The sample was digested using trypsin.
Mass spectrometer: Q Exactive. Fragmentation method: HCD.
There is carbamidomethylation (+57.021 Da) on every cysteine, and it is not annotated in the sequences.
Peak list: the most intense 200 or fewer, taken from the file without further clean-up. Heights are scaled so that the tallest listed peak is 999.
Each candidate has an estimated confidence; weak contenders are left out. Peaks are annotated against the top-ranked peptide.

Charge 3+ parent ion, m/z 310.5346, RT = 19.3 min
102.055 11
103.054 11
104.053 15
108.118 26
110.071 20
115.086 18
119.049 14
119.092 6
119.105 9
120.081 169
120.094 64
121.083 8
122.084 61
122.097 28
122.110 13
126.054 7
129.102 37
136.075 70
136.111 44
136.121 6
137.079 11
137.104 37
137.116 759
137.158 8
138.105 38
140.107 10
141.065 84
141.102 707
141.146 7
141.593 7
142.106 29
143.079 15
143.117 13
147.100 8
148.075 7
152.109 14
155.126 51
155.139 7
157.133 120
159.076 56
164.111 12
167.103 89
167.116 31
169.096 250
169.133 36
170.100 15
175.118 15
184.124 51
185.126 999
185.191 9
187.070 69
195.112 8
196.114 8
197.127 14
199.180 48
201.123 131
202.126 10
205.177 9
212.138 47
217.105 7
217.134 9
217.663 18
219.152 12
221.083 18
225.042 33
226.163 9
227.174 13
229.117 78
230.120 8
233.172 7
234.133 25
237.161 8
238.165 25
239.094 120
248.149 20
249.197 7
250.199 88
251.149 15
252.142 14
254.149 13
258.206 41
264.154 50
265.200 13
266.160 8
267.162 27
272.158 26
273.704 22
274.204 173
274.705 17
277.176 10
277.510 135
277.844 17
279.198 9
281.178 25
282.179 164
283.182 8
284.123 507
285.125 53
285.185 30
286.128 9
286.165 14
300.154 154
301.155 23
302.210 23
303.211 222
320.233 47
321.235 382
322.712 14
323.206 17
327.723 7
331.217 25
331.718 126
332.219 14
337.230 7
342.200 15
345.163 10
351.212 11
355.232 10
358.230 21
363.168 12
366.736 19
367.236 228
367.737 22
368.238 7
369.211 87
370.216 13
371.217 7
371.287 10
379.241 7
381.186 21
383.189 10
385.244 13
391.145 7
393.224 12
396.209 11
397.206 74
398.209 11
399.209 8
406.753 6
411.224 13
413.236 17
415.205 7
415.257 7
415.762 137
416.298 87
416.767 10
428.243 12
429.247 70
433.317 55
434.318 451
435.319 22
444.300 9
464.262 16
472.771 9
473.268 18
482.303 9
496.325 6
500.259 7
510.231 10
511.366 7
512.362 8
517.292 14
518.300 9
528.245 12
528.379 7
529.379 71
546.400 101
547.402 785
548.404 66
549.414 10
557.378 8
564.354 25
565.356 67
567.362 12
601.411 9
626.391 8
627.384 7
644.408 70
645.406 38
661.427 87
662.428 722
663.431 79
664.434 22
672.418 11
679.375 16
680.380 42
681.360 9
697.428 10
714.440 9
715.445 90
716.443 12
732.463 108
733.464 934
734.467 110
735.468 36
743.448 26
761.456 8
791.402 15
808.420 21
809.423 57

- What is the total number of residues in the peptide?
  Number of residues: 8.

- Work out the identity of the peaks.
  185.13  y1
321.24  y2
434.32  y3
217.66  y3^2
547.40  y4
274.20  y4^2
662.43  y5
331.72  y5^2
733.46  y6
367.24  y6^2
415.76  y7^2
277.51  y7^3
197.13  b2
383.19  b4
167.12  y1-18
322.71  y5-18^2
323.21  y5-17^2
358.23  y6-18^2
406.75  y7-18^2
169.13  a2
141.10  internal PA-28
159.08  internal AD-28
169.10  internal PA
187.07  internal AD
199.18  internal LL-28
201.12  internal DL-28
227.17  internal LL
229.12  internal DL
250.20  internal LK(+8.01)
284.12  internal PAD
300.15  internal ADL
342.20  internal DLL
397.21  internal PADL
413.24  internal ADLL
142.11  internal PA-28 13C
170.10  internal PA 13C
202.13  internal DL-28 13C
230.12  internal DL 13C
274.71  y4^2 13C
277.84  y7^3 13C
285.13  internal PAD 13C
286.13  internal PAD 13C2
301.16  internal ADL 13C
332.22  y5^2 13C
367.74  y6^2 13C
368.24  y6^2 13C2
398.21  internal PADL 13C
435.32  y3 13C
548.40  y4 13C
663.43  y5 13C
664.43  y5 13C2
734.47  y6 13C
735.47  y6 13C2

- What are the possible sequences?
  VPADLLK(+8.01)R(+10.01), 99%